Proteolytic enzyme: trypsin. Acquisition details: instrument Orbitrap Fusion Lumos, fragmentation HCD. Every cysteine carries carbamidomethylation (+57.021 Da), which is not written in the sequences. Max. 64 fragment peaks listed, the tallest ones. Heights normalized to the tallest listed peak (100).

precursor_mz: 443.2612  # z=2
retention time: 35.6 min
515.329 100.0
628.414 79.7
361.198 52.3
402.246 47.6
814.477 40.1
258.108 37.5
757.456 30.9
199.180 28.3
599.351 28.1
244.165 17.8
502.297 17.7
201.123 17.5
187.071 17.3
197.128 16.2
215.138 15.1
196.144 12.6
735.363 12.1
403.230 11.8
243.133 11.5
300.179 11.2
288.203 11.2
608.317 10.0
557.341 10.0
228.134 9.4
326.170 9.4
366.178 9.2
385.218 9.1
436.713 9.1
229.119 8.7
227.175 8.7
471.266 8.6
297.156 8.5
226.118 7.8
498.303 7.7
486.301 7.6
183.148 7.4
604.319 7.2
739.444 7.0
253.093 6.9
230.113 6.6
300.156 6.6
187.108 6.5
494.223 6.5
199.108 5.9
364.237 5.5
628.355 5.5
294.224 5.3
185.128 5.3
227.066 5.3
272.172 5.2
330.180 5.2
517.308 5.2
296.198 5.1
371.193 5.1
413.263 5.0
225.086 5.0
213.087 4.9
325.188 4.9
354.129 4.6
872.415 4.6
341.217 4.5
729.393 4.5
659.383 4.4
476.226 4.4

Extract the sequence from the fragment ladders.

The neutral mass of the precursor (m/z 443.2612, 2+) is 884.508 Da.

Starting from water plus a proton (19.018), the y series reads from the C-terminus:
y2 288.203: +269.185 = maybe L/I + R; order not shown
y3 402.246: +114.043 = N
y4 515.329: +113.083 = L/I
y5 628.414: +113.085 = L/I
y6 757.456: +129.042 = E
y7 814.477: +57.021 = G
What remains between the final y ion and the whole peptide (MH+)? 71.04 = A

The b ladder begins at 1.007 (a proton) and is read from the N-terminus:
b ion 258.108: +257.101 = maybe A + W, or C(+57.02) + P, or E + Q; order not shown
b ion 371.193: +113.085 = L/I

What the steps support is AGELLN{269.185}; they leave the rest open. L is written for L/I.

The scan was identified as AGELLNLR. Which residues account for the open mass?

Gap 269.185 -> LR (269.185)
Peptide mass: 884.508 Da (calculated).

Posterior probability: 99%
What each peak is: y2 at 288.203, y3 at 402.246, y4 at 515.329, y5 at 628.414, y6 at 757.456, y7 at 814.477, b3 at 258.108, b4 at 371.193, y3-NH3 at 385.218, y4-NH3 at 498.303, y6-H2O at 739.444, a3 at 230.113, int. GE at 187.071, int. LL-CO at 199.180, int. EL-CO at 215.138, int. LL at 227.175, int. LN at 228.134, int. EL at 243.133, int. GEL at 300.156, int. LLN at 341.217